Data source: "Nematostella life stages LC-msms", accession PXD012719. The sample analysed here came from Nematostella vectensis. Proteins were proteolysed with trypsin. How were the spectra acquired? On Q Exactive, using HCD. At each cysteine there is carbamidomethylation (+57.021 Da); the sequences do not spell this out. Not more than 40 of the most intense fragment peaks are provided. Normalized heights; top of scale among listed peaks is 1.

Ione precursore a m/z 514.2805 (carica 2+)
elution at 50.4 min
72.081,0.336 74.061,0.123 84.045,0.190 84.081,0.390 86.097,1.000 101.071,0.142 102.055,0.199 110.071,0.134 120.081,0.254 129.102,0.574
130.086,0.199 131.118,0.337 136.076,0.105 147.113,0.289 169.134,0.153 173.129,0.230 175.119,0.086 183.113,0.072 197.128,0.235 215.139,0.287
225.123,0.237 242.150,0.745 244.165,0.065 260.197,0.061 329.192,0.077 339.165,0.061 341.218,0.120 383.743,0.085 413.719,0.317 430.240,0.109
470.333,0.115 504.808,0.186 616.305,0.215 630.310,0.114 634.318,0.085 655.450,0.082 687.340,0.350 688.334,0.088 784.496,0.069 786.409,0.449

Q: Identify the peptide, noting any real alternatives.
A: LQVAGETPGR 99%

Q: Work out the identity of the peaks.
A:
y1: 175.119
y3: 329.192
y4: 430.240
y6: 616.305
y7: 687.340
y8: 786.409
b2: 242.150
b3: 341.218
b2-NH3: 225.123
imm V: 72.081
imm T: 74.061
imm E-H2O: 84.045
imm L/I: 86.097
imm Q: 101.071
imm E: 102.055

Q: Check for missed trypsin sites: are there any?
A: There are none.

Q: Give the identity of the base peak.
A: m/z 86.097 is due to imm L/I, that is, the immonium ion of leucine or isoleucine.

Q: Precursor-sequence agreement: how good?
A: Compared with the calculated m/z (514.2802), the error amounts to +0.6 ppm.

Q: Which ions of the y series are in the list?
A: y1, y3, y4, y6, y7 and y8.